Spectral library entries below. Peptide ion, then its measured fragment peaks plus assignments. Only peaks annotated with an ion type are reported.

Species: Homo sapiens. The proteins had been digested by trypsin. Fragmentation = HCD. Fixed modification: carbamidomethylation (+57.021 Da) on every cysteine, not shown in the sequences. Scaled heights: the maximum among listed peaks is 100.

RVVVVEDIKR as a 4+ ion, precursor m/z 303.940
112.087(6.1) immonium R-NH3
120.080(1.5) b2-NH3++
157.109(13.3) y1-H2O
158.093(1.8) y1-NH3
171.149(41.9) internal VV-CO
175.119(38.9) y1
199.144(13.3) internal VV
201.124(29.1) internal VE-CO
208.652(5.0) y3++
227.067(2.2) internal ED-H2O
228.182(50.7) a2
229.118(16.6) internal VE
239.149(3.2) b2-NH3
245.077(1.7) internal ED
256.177(84.5) b2
286.187(1.9) y2-NH3
321.683(6.1) y5-H2O++
327.250(50.8) a3
337.235(5.3) b3-H2O
344.146(6.5) internal VED
355.245(100.0) b3
380.222(12.7) y6++
399.270(1.4) y3-NH3
416.298(31.3) y3
426.319(8.5) a4
429.759(1.1) y7++
454.313(17.3) b4
531.325(56.9) y4
642.358(6.3) y5-H2O
660.367(68.4) y5
759.435(7.0) y6
P(correct): 0.99

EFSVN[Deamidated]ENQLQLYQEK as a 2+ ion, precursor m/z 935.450
101.071(20.6) immonium Q
102.055(27.4) a1
120.081(100.0) immonium F
129.103(35.5) y1-H2O
130.086(25.7) y1-NH3
136.076(73.3) immonium Y
147.113(35.4) y1
159.113(29.9) internal SV-CO
187.108(19.4) internal SV
244.093(14.6) internal EN
249.124(63.2) a2
258.109(18.5) internal QE
258.145(28.9) y2-H2O
259.111(28.2) b2-H2O
276.156(23.8) y2
277.119(48.8) b2
346.141(74.0) b3-H2O
359.119(12.9) internal N[Deamidated]EN
364.150(32.3) b3
386.205(18.9) y3-H2O
387.189(23.5) y3-NH3
404.215(37.5) y3
445.207(24.8) b4-H2O
567.278(66.0) y4
680.361(52.1) y5
791.392(22.2) y6-NH3
808.425(36.1) y6
921.503(35.3) y7
926.945(13.6) p-NH3++
1049.550(19.8) y8
1163.605(43.7) y9
1292.645(11.4) y10
1390.646(13.6) y11-NH3
1391.652(13.6) y11-NH3 iso1
1407.675(97.3) y11
1506.723(11.8) y12
1593.760(12.8) y13
1594.764(13.6) y13 iso1
P(correct): 0.99

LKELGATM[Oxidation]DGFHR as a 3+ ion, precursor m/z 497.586
102.054(27.1) immonium E
110.071(36.5) immonium H
120.081(38.4) immonium F
171.112(16.7) internal LG
173.091(18.5) internal AT
175.119(70.7) y1
225.160(13.1) b2-NH3
242.149(13.7) internal LGA
242.187(42.2) b2
258.637(15.7) y4++
312.178(38.9) y2
316.151(12.9) y5++
371.228(39.9) b3
389.670(27.5) y6++
408.191(13.5) y7-CH4SO++
440.189(31.0) y7++
459.243(27.6) y3
459.891(25.9) y12+++
472.223(23.1) y9-CH4SO++
475.710(20.7) y8++
504.220(53.0) y9++
516.269(71.8) y4
560.759(30.7) y10++
612.373(14.7) b6
616.279(31.6) y11-H2O++
625.285(17.8) y11++
631.297(100.0) y5
657.336(16.2) y12-CH4SO++
689.335(21.8) y12++
714.329(22.7) y6-CH4SO
778.331(40.0) y6
815.376(19.7) y7-CH4SO
879.375(37.1) y7
943.439(26.2) y9-CH4SO
950.427(13.5) y8
1007.439(43.1) y9
P(correct): 0.99